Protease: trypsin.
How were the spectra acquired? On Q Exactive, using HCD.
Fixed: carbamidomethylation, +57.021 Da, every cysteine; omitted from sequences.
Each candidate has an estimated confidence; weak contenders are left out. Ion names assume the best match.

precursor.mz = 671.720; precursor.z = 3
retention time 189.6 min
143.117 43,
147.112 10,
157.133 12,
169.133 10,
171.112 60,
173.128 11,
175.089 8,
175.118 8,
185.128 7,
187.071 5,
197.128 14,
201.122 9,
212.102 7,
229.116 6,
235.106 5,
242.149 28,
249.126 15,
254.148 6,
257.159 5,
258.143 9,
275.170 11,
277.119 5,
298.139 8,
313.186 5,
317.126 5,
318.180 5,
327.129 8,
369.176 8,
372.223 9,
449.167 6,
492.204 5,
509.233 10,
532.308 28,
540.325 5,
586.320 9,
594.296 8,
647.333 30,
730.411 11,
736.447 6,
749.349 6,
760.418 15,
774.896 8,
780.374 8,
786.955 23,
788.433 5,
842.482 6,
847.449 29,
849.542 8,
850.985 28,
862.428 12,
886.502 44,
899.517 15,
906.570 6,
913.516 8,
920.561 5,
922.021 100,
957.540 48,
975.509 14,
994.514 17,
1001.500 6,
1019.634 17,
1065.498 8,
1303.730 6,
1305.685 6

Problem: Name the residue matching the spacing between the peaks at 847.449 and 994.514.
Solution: The match is phenylalanine (F): gap 147.065, residue mass 147.068.

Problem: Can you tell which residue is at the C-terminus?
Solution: That is lysine (K).

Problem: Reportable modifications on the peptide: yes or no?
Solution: No, none to report.

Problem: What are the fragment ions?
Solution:
m/z 143.117: a2
m/z 147.112: y1
m/z 169.133: int. PV-CO
m/z 171.112: b2
m/z 173.128: int. SL-CO
m/z 197.128: int. PV
m/z 201.122: int. SL
m/z 229.116: int. LD
m/z 235.106: int. FS
m/z 242.149: b3
m/z 257.159: y2-H2O
m/z 258.143: y2-NH3
m/z 275.170: y2
m/z 313.186: b4
m/z 532.308: y5
m/z 647.333: y6
m/z 730.411: y13^2
m/z 760.418: y7
m/z 786.955: y14^2
m/z 847.449: y8
m/z 850.985: y15^2
m/z 886.502: y16^2
m/z 913.516: y17-NH3^2
m/z 922.021: y17^2
m/z 957.540: y18^2
m/z 994.514: y9
m/z 1019.634: b10
m/z 1303.730: y12

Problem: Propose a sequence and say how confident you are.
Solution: VAAAQIRPVLFSLDGSLQK
P(correct): 99%
Other candidates: -